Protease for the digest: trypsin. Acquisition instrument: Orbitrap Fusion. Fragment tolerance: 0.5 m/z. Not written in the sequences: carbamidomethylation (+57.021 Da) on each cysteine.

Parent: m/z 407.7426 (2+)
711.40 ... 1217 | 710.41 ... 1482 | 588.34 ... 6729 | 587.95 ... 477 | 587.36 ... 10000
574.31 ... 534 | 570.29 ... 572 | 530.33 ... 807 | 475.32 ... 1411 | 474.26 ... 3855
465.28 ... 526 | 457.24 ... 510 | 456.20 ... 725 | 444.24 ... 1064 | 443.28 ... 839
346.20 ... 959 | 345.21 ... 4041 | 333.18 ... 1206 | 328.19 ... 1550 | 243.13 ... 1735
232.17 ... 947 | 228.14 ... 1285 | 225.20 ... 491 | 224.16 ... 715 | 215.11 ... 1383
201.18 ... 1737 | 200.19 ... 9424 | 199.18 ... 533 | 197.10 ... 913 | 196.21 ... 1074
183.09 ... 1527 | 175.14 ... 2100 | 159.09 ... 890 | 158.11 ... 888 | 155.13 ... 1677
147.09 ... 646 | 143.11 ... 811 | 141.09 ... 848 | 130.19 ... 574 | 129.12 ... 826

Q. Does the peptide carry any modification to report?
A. No modifications to list.

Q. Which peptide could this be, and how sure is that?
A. NILELGR (secure)

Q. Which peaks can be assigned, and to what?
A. 158.11 y1-NH3 | 175.14 y1 | 200.19 a2 | 215.11 y2-NH3 | 228.14 b2 | 232.17 y2 | 328.19 y3-NH3 | 345.21 y3 | 456.20 y4-H2O | 474.26 y4 | 475.32 y4 isotope | 570.29 y5-NH3 | 587.36 y5

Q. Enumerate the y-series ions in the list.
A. y1, y2, y3, y4 and y5.

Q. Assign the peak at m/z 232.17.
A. Peak at m/z 232.17, assigned y2: the last 2 residues (GR), charge 1+.

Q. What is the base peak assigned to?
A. m/z 587.36 is labelled y5, which refers to the last 5 residues (LELGR), charge 1+.